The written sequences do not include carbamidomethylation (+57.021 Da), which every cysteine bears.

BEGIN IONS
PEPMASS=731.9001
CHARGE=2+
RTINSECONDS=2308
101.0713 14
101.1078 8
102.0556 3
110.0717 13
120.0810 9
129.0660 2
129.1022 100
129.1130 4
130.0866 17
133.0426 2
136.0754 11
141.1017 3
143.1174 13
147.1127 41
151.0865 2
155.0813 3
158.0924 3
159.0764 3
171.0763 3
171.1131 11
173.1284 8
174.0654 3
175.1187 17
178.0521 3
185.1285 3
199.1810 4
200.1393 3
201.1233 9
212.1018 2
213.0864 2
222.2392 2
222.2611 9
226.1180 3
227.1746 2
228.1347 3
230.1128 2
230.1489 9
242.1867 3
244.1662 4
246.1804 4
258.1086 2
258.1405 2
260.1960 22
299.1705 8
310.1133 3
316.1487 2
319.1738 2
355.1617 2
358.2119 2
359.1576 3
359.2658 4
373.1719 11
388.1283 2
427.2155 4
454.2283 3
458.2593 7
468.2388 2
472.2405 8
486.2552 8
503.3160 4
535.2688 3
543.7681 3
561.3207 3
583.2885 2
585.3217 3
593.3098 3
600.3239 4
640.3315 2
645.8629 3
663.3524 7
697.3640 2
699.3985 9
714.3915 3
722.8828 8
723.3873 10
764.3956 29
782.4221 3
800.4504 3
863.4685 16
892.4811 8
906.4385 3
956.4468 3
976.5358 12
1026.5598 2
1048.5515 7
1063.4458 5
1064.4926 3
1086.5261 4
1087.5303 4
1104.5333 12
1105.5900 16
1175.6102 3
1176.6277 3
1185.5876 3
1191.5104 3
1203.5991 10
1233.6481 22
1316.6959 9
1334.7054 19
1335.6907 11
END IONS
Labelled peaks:
y1 147.1127
y2 260.1960
y3 359.2658
y5 503.3160
y6 663.3524
y7 764.3956
y8 863.4685
y9 976.5358
y10 1105.5900
y11 1176.6277
y12 1233.6481
y13 1334.7054
b2 230.1489
b4 358.2119
b6 600.3239
b7 699.3985
b8 800.4504
b11 1104.5333
b12 1203.5991
b13 1316.6959
y1-H2O 129.1022
y1-NH3 130.0866
y2-H2O 242.1867
b11-H2O 1086.5261
b11-H2O^2+ 543.7681
b12-H2O 1185.5876
b12-H2O^2+ 593.3098
a1 101.1078
a12 1175.6102
precursor-H2O^2+ 722.8828
precursor-NH3^2+ 723.3873
internal GA-CO 101.0713
internal GA 129.0660
internal TG 159.0764
internal VT-CO 173.1284
internal VT 201.1233
internal TGA-H2O 212.1018
internal TGA 230.1128
internal GAE 258.1086
internal TGAE 359.1576
imm E 102.0556
imm C(cam) 133.0426
b11-H2O isotope 1087.5303
Best match: KTGAELVTCGSVLK (confidence 99%)
Calculated mass: 1461.7861 Da | Error: -0.3 ppm | Matched intensity: 63% | Bonds covered: 12 of 13 | Precursor neutral mass: 1461.786 Da | Order not shown by the fragments: G10-S11

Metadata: Source species: Homo sapiens. The study tests whether extracting human tissue proteins with Triton X-100/TBS buffer, enriching low-abundance proteins with ProteoMiner and fractionating peptides helps find 'missing proteins' not yet confirmed by mass spectrometry. Bladder, colon, kidney and liver tissues were each analysed as many peptide fractions. Candidates were then checked by PRM. Conditions of this sample: material: liver tissue; method: LC-MS/MS, Q Exactive HF. Ions fragmented via HCD.